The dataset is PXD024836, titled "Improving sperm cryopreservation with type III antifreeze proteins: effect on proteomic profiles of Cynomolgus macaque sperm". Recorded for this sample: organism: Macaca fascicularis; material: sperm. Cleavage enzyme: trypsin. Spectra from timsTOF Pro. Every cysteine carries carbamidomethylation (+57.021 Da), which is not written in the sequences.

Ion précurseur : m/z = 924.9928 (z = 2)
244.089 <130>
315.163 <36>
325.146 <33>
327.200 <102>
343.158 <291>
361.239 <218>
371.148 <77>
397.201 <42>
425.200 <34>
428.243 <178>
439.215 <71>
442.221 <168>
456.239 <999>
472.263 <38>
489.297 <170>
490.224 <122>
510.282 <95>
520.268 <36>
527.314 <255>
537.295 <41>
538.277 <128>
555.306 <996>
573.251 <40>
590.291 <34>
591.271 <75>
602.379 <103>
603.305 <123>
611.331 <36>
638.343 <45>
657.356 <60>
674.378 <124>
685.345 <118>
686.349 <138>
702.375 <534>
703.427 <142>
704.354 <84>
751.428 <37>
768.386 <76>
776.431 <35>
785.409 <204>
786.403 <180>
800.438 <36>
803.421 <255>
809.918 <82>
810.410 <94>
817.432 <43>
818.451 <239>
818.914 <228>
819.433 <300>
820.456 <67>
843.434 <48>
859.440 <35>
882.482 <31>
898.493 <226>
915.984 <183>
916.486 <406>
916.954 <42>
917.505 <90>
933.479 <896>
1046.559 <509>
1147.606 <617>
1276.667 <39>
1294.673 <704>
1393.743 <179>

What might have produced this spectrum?
LVNEVFTIDDTLQTLK, 99%

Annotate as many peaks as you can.
| m/z | ion |
|---|---|
| 244.089 | NE internal |
| 325.146 | VNE-H2O internal |
| 327.200 | b3 |
| 343.158 | VNE internal |
| 361.239 | y3 |
| 428.243 | a4 |
| 439.215 | b4-NH3 |
| 442.221 | VNEV internal |
| 456.239 | b4 |
| 489.297 | y4 |
| 490.224 | NEVF internal |
| 527.314 | a5 |
| 537.295 | b5-H2O |
| 538.277 | b5-NH3 |
| 555.306 | b5 |
| 602.379 | y5 |
| 674.378 | a6 |
| 685.345 | b6-NH3 |
| 702.375 | b6 |
| 703.427 | y6 |
| 785.409 | b7-H2O |
| 800.438 | y7-H2O |
| 803.421 | b7 |
| 818.451 | y7 |
| 818.914 | y14++ |
| 859.440 | y15-H2O++ |
| 898.493 | b8-H2O |
| 915.984 | precursor-H2O++ |
| 933.479 | y8 |
| 1046.559 | y9 |
| 1147.606 | y10 |
| 1276.667 | y11-H2O |
| 1294.673 | y11 |
| 1393.743 | y12 |